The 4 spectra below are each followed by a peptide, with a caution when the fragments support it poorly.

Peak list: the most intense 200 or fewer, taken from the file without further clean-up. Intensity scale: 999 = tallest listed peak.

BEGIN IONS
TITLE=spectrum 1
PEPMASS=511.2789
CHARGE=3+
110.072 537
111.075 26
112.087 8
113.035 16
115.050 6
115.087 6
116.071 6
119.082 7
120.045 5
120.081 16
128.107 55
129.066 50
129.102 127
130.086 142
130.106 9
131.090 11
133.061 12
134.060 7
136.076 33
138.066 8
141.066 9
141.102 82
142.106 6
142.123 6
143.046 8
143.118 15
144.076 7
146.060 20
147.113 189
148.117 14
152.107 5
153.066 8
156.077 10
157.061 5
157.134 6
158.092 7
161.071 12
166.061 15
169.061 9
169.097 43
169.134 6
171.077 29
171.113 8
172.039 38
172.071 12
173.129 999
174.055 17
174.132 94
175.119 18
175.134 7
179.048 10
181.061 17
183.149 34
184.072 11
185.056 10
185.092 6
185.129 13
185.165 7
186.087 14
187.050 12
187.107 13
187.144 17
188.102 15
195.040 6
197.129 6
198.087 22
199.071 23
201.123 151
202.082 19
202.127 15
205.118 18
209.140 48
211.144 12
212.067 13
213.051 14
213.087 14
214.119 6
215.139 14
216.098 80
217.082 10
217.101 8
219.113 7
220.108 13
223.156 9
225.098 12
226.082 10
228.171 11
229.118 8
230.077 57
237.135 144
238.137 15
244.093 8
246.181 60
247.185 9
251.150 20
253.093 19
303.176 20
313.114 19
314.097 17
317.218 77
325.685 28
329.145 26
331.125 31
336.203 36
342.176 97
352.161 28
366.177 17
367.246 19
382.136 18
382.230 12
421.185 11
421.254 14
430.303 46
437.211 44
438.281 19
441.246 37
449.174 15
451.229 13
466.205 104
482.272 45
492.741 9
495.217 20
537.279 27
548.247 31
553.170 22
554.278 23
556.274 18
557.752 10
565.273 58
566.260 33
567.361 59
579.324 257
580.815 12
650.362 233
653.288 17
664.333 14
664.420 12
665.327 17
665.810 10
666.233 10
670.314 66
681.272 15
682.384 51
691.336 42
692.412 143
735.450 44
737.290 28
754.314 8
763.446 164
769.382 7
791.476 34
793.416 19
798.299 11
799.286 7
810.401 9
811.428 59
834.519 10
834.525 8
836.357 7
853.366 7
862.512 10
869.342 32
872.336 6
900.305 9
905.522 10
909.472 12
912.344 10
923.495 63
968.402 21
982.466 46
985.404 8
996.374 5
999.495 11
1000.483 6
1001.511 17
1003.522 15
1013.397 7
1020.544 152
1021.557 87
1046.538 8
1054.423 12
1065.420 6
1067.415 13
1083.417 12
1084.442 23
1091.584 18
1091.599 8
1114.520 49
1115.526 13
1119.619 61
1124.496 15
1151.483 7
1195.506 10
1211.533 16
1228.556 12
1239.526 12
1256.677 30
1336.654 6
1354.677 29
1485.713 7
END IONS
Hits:
1. APIRPDLVNDVHVS, probability 99%
Formula: C67H110N20O21; Share of listed intensity explained: 31%; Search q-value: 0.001; Cleavage: one end was not made by the enzyme
Peak assignments:
| m/z | ion |
|---|---|
| 110.072 | H immonium |
| 111.075 | H immonium 13C |
| 112.087 | R-17 immonium |
| 141.102 | a2 |
| 142.106 | a2 13C |
| 169.097 | b2 |
| 187.107 | y2-18 |
| 205.118 | y2 |
| 325.685 | b6^2 |
| 329.145 | internal-VND |
| 336.203 | internal-VHV |
| 342.176 | y3 |
| 352.161 | internal-DVH |
| 367.246 | internal-PIR |
| 382.230 | b7^2 |
| 421.254 | b4-17 |
| 438.281 | b4 |
| 441.246 | y4 |
| 451.229 | internal-DVHV |
| 466.205 | internal-NDVH |
| 482.272 | internal-IRPD |
| 556.274 | y5 |
| 579.324 | internal-PIRPD |
| 650.362 | b6 |
| 653.288 | y6-17 |
| 670.314 | y6 |
| 692.412 | internal-PIRPDL |
| 735.450 | a7 |
| 763.446 | b7 |
| 769.382 | y7 |
| 834.519 | a8 |
| 862.512 | b8 |
| 1091.584 | b10 |

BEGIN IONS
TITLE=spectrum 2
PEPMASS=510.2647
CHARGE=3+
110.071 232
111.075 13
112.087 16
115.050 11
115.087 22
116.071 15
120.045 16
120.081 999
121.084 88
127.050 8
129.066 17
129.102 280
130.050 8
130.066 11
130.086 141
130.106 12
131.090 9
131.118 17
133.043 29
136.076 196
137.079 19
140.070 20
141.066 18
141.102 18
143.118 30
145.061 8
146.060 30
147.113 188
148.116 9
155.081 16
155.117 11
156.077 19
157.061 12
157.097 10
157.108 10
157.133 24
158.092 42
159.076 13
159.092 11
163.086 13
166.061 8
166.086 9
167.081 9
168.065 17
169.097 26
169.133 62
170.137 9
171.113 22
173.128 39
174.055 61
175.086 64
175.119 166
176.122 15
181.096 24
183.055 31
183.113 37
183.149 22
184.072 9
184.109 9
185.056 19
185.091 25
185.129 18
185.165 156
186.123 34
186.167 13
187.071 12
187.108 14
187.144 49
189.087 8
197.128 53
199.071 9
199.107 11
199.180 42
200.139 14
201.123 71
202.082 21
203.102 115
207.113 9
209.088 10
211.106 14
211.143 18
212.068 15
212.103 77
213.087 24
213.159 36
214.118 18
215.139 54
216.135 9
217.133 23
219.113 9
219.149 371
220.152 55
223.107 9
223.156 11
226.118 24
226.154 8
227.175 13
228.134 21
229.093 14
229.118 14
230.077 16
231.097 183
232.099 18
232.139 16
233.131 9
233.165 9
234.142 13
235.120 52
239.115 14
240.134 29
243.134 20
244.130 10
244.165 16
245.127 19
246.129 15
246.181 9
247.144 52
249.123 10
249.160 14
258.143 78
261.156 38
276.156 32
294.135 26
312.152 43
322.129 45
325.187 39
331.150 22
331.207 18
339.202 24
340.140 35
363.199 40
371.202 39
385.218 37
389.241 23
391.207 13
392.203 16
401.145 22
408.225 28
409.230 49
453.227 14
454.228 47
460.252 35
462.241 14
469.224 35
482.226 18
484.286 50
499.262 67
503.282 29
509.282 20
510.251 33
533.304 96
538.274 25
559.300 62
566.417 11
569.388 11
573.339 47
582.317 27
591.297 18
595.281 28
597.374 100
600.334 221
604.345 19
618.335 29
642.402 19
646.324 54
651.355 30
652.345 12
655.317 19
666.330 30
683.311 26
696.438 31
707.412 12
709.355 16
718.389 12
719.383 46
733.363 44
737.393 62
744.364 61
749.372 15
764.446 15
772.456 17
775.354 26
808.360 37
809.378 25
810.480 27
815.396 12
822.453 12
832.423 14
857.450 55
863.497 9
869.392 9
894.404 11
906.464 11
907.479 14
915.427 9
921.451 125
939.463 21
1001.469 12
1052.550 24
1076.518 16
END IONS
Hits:
1. FVTEIW[+15.9949]HPNIEK, probability 75%
Peak assignments:
| m/z | ion |
|---|---|
| 110.071 | H immonium |
| 111.075 | H immonium 13C |
| 120.081 | F immonium |
| 121.084 | F immonium 13C |
| 129.102 | y1-18 |
| 130.066 | y2-17^2 |
| 130.086 | y1-17 |
| 131.090 | y1-17 13C |
| 147.113 | y1 |
| 148.116 | y1 13C |
| 159.092 | W immonium |
| 173.128 | internal-VT-28 |
| 183.113 | internal-VT-18 |
| 184.109 | internal-PN-28 |
| 200.139 | internal-NI-28 |
| 201.123 | internal-VT |
| 203.102 | internal-TE-28 |
| 212.103 | internal-PN |
| 213.087 | internal-TE-18 |
| 215.139 | internal-EI-28 |
| 219.149 | a2 |
| 220.152 | a2 13C |
| 228.134 | internal-NI |
| 231.097 | internal-TE |
| 232.099 | internal-TE 13C |
| 235.120 | internal-HP |
| 243.134 | internal-EI |
| 247.144 | b2 |
| 258.143 | y2-18 |
| 276.156 | y2 |
| 325.187 | internal-PNI |
| 340.140 | internal-W[+15.9949]H |
| 389.241 | y3 |
| 453.227 | internal-IW[+15.9949]H |
| 454.228 | internal-PNIE |
| 503.282 | y4 |
| 591.297 | y9^2 |
| 600.334 | y5 |
| 719.383 | y6-18 |
| 737.393 | y6 |
| 921.451 | y7-18 |
| 939.463 | y7 |
| 1052.550 | y8 |

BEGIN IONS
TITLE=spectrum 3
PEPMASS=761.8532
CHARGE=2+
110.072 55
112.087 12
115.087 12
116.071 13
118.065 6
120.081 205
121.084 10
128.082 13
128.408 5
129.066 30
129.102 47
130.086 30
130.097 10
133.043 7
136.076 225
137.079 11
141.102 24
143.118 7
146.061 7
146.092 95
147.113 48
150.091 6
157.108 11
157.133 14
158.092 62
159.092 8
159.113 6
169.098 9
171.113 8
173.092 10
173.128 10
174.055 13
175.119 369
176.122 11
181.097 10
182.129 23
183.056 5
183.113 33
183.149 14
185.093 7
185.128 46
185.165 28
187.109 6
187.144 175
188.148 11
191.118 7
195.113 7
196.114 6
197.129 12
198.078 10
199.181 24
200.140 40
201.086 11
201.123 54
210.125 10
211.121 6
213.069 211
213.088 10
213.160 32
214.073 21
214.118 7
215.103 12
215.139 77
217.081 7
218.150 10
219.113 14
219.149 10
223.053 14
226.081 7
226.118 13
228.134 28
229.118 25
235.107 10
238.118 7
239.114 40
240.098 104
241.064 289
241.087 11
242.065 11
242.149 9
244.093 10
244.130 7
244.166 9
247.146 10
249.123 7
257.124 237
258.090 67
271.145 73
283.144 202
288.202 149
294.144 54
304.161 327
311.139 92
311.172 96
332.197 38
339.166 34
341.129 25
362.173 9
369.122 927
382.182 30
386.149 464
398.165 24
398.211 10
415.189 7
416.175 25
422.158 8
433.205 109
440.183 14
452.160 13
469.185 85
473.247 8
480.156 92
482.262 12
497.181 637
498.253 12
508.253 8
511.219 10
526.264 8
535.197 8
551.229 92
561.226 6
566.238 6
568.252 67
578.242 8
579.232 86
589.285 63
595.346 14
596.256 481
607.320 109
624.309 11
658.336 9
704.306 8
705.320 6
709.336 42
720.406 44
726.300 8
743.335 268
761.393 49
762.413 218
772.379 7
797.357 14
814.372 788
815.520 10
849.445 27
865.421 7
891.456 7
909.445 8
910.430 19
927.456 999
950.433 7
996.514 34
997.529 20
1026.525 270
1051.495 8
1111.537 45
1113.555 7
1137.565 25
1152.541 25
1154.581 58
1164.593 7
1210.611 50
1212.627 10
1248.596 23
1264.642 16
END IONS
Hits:
1. C[+39.9949]PQQVIAFYEER, probability 75%
Peak assignments:
| m/z | ion |
|---|---|
| 112.087 | R-17 immonium |
| 120.081 | F immonium |
| 121.084 | F immonium 13C |
| 136.076 | Y immonium |
| 137.079 | Y immonium 13C |
| 157.108 | y1-18 |
| 157.133 | internal-IA-28 |
| 158.092 | y1-17 |
| 175.119 | y1 |
| 176.122 | y1 13C |
| 185.128 | internal-IA |
| 185.165 | internal-VI-28 |
| 191.118 | internal-AF-28 |
| 200.140 | internal-QV-28 |
| 213.069 | a2 |
| 213.160 | internal-VI |
| 214.073 | a2 13C |
| 219.113 | internal-AF |
| 223.053 | b2-18 |
| 226.118 | internal-PQ |
| 228.134 | internal-QV |
| 241.064 | b2 |
| 242.065 | b2 13C |
| 257.124 | internal-QQ |
| 283.144 | internal-FY-28 |
| 304.161 | y2 |
| 311.139 | internal-FY |
| 332.197 | internal-IAF |
| 341.129 | a3 |
| 369.122 | b3 |
| 415.189 | y3-18 |
| 416.175 | y3-17 |
| 422.158 | internal-YEE |
| 433.205 | y3 |
| 440.183 | internal-FYE |
| 469.185 | a4 |
| 480.156 | b4-17 |
| 497.181 | b4 |
| 511.219 | internal-AFYE |
| 578.242 | b5-18 |
| 709.336 | b6 |
| 743.335 | y5 |
| 814.372 | y6 |
| 1026.525 | y8 |
| 1137.565 | y9-17 |
| 1154.581 | y9 |
| 1264.642 | y10-18 |

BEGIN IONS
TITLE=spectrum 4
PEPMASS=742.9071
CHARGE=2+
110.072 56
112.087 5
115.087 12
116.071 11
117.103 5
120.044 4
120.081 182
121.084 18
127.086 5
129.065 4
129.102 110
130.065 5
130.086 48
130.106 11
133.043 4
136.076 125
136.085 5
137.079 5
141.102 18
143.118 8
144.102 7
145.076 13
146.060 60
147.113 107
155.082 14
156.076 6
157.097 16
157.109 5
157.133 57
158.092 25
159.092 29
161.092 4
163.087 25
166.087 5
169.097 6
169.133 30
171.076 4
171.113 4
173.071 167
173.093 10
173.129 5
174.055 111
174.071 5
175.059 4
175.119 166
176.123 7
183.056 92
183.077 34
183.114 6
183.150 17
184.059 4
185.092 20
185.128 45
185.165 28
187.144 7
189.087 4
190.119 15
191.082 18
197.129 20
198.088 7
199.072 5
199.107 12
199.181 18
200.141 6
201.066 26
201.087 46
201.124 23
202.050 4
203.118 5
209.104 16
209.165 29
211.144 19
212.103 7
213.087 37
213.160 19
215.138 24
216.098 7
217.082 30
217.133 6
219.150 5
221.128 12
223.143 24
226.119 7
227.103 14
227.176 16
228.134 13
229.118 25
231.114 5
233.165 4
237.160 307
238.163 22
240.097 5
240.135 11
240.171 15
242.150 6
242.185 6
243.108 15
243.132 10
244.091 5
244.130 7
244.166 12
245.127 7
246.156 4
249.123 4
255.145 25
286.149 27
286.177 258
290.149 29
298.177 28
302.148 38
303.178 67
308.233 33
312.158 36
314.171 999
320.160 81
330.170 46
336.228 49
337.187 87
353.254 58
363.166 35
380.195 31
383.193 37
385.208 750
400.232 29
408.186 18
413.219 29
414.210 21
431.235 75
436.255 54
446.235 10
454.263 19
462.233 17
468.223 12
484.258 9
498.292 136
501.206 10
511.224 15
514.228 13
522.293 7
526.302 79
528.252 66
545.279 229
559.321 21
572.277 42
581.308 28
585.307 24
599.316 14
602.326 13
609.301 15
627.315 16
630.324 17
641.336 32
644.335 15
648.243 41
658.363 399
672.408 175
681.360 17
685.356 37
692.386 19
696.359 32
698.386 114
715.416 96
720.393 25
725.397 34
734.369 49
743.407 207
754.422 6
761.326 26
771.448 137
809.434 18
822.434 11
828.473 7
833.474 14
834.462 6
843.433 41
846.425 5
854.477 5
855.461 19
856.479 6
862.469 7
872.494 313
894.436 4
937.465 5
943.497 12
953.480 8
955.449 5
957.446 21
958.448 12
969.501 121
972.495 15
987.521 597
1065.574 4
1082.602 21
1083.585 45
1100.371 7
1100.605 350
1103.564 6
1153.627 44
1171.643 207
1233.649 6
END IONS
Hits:
1. [+27.9949]-TALAIDTIINQQR, probability 90%
Formula: C63H109N19O22; Share of listed intensity explained: 55%; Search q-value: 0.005
Peak assignments:
| m/z | ion |
|---|---|
| 112.087 | R-17 immonium |
| 157.109 | y1-18 |
| 157.133 | internal-AL-28 |
| 158.092 | y1-17 |
| 173.093 | a2 |
| 175.119 | y1 |
| 176.123 | y1 13C |
| 183.077 | b2-18 |
| 185.128 | internal-AL |
| 187.144 | internal-TI-28 |
| 189.087 | internal-DT-28 |
| 197.129 | internal-TI-18 |
| 199.072 | internal-DT-18 |
| 199.181 | internal-II-28 |
| 200.141 | internal-IN-28 |
| 201.087 | b2 |
| 201.124 | internal-ID-28 |
| 215.138 | internal-TI |
| 217.082 | internal-DT |
| 227.176 | internal-II |
| 228.134 | internal-IN |
| 229.118 | internal-ID |
| 243.108 | internal-NQ |
| 286.149 | y2-17 |
| 286.177 | a3 |
| 303.178 | y2 |
| 314.171 | b3 |
| 385.208 | b4 |
| 414.210 | y3-17 |
| 431.235 | y3 |
| 498.292 | b5 |
| 528.252 | y4-17 |
| 545.279 | y4 |
| 641.336 | y5-17 |
| 658.363 | y5 |
| 696.359 | b7-18 |
| 754.422 | y6-17 |
| 771.448 | y6 |
| 809.434 | b8-18 |
| 854.477 | y7-18 |
| 855.461 | y7-17 |
| 872.494 | y7 |
| 987.521 | y8 |
| 1082.602 | y9-18 |
| 1083.585 | y9-17 |
| 1100.605 | y9 |
| 1153.627 | y10-18 |
| 1171.643 | y10 |

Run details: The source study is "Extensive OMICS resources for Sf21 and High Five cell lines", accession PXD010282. The study's record names Spodoptera frugiperda and Trichoplusia ni. The peptides come from proteins digested with trypsin. The software merged each recognised isotope cluster into one peak at charge 1.